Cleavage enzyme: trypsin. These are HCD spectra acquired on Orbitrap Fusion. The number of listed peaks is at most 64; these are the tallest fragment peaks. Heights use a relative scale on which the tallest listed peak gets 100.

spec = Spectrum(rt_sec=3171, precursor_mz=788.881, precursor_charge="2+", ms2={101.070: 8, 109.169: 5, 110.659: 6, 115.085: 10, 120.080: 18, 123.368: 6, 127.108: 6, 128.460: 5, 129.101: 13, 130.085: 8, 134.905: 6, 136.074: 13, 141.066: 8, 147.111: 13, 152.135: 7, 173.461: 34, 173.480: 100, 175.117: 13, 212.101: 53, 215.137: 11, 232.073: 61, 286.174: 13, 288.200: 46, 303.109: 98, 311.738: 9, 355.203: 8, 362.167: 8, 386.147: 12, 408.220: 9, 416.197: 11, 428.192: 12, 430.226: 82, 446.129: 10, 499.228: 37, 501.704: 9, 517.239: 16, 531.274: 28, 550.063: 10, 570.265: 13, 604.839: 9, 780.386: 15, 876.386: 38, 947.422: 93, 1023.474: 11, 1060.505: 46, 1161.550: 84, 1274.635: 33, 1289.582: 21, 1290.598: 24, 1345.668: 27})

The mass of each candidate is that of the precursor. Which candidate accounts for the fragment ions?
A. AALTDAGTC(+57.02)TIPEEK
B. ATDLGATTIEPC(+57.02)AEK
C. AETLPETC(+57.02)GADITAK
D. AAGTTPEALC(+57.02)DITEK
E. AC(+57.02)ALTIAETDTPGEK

Answer: E

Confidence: confident
Peaks accounted for: b3 (303.109), y9 (947.422), y11 (1161.550), y4 (430.226), b2 (232.073), y10 (1060.505), y8 (876.386), b5-H2O (499.228), y12 (1274.635), y5 (531.274), y13 (1345.668), b5 (517.239), y1-H2O (129.101), y1 (147.111), internal ALT (286.174), internal LT (215.137), b4 (416.197), y1-NH3 (130.085)